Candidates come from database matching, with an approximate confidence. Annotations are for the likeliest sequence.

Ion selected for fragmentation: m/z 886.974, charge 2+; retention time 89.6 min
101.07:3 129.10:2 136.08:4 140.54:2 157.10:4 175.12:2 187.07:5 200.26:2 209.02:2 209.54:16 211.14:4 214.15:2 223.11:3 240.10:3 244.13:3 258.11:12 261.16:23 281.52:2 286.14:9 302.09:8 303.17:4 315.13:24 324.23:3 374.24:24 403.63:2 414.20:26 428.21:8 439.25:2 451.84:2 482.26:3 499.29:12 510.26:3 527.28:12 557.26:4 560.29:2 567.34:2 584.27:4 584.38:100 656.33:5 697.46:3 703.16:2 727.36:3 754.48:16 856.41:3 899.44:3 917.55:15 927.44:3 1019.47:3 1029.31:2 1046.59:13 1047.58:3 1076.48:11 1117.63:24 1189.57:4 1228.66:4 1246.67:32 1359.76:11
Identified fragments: {"immonium Q": 101.07, "a2": 129.10, "immonium Y": 136.08, "b2": 157.10, "internal GE": 187.07, "internal IP": 211.14, "internal EQ-H2O": 240.10, "y2-NH3": 244.13, "internal EQ": 258.11, "y2": 261.16, "b3": 286.14, "internal GEQ": 315.13, "internal IPI": 324.23, "y3": 374.24, "b4": 414.20, "internal GEQI": 428.21, "a5": 499.29, "b5-NH3": 510.26, "b5": 527.28, "y5-NH3": 567.34, "y5": 584.38, "b6": 656.33, "y6": 697.46, "b7": 727.36, "y7": 754.48, "b8": 856.41, "y8": 917.55, "b9": 1019.47, "y9": 1046.59, "b10": 1076.48, "y10": 1117.63, "b11": 1189.57, "y11-H2O": 1228.66, "y11": 1246.67, "y12": 1359.76}
First choice: VGEQIEAEYGIPIINK (secure)
Modifications: none
Formula: C80H129N19O26
Calculated mass: 1771.9356 Da
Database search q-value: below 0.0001
Taxon: Liquorilactobacillus hordei
Measured neutral mass: 1771.933 Da
Order taken from the database: V1-G2, P12-I13, N15-K16

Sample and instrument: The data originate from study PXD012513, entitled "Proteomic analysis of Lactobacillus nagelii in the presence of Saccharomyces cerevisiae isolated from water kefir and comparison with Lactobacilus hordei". Conditions of this sample: organism: Liquorilactobacillus hordei; strain: TMW 1.1822; material: whole culture cells; treatment: none (single culture); time: 10 hour; medium: water kefir medium. Digestion was done with trypsin. The instrument was Q Exactive HF, and the fragmentation method was HCD.